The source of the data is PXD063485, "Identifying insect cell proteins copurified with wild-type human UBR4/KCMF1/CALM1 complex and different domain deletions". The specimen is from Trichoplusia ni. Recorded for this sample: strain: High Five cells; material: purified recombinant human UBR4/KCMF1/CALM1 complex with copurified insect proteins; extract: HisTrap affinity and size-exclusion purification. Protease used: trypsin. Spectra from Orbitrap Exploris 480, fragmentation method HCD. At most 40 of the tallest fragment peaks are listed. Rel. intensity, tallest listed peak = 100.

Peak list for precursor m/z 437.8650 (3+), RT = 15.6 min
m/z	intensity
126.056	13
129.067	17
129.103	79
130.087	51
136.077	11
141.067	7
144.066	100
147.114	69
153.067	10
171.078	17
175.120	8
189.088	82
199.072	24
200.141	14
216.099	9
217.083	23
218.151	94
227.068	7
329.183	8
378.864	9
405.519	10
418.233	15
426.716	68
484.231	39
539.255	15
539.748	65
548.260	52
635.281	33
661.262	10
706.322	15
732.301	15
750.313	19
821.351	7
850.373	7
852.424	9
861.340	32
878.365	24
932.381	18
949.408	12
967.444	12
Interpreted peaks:
y1 147.114
y2 218.151
y4 418.233
y7 852.424
y7++ 426.716
y8++ 484.231
y9++ 548.260
b2 217.083
y1-H2O 129.103
y1-NH3 130.087
y2-H2O 200.141
y3-H2O 329.183
y9-H2O++ 539.255
y9-NH3++ 539.748
b2-H2O 199.072
a2 189.088
Imm-Y 136.077
ID: DTQDYRDAEAK
Certainty: firm
Chemical formula: C53H82N16O23; Calculated monoisotopic mass: 1310.5739 Da; Error: -0.5 ppm; Bonds covered: 6 of 10; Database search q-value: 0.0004; Protein match: Ataxin-2-like protein (LOC113495904, A0A7E5VQT9); Taxon: Trichoplusia ni; Order not fixed by the main ion series: D1-T2, Y5-D7, A8-E9